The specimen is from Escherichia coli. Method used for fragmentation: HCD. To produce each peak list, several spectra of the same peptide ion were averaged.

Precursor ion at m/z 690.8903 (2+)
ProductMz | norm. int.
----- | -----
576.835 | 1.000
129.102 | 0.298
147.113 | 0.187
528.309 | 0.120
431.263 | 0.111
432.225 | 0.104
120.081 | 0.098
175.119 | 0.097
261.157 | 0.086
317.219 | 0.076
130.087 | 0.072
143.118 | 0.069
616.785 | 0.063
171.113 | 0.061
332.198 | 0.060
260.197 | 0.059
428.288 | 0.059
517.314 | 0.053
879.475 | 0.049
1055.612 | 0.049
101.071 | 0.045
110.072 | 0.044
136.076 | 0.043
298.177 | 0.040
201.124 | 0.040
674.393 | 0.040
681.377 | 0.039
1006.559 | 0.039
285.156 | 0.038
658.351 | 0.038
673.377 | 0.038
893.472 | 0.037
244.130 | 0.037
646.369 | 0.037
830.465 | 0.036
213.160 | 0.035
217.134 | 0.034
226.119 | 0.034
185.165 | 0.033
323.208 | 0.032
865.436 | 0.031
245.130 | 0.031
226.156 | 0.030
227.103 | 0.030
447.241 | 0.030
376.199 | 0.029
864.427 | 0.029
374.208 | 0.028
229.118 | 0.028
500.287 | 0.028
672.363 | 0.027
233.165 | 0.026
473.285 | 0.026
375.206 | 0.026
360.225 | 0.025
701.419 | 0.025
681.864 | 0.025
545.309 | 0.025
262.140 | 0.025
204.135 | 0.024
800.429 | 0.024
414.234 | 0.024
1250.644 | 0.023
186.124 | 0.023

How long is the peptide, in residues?
Length: 13 residues.

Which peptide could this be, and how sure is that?
LDPPKETTAPALK
Confidence in the match: almost certain
Not ruled out: none in contention

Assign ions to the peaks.
129.102 y1-H2O, 130.087 y1-NH3, 147.113 y1, 201.124 a2, 226.156 internal-PK, 229.118 b2, 260.197 y2, 298.177 a3, 323.208 internal-PPK, 428.288 y4, 528.309 y10 2+, 576.835 y11 2+, 701.419 y7, 830.465 y8, 865.436 b8-NH3, 1055.612 y10

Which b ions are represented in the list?
b2.

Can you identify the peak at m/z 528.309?
The identity of the m/z 528.309 peak is y10 2+: the last 10 residues (PKETTAPALK), charge 2+.